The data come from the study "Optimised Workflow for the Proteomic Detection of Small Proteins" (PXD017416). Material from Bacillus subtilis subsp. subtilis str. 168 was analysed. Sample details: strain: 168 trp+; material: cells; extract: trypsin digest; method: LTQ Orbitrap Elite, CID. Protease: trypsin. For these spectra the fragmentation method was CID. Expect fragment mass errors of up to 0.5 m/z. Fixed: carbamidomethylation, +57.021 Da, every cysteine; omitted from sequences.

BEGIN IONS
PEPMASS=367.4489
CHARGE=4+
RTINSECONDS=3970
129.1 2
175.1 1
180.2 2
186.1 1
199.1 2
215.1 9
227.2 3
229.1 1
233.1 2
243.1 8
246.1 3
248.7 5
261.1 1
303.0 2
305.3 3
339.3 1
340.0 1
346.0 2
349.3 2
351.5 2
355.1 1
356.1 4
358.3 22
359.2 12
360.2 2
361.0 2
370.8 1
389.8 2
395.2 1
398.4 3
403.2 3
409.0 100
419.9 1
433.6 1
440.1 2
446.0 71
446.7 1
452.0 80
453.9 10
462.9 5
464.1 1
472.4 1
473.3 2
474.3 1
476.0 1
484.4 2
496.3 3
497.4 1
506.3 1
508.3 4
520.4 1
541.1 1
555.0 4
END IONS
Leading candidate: LEDGKEWLHIAR
Conf.: 0.99
Mods: none | Elemental formula: C66H103N19O19 | Matched intensity: 67% | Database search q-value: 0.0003 | Source protein: 2-oxoglutarate dehydrogenase E1 component (odhA, P23129) | Protein's organism: Bacillus subtilis | Precursor neutral mass: 1465.766 Da | Stretches of unproven order: G4-K5, A11-R12
Fragment assignments: y2 at 246.1, y3 at 359.2, y4 at 496.3, y4^2 at 248.7, y5^2 at 305.3, y6^2 at 398.4, y7^2 at 462.9, y10^3 at 409.0, y11^3 at 452.0, b2 at 243.1, b3 at 358.3, b9^2 at 555.0, y7-H2O^2 at 453.9, a2 at 215.1, y3 M+1 at 360.2, y4 M+1 at 497.4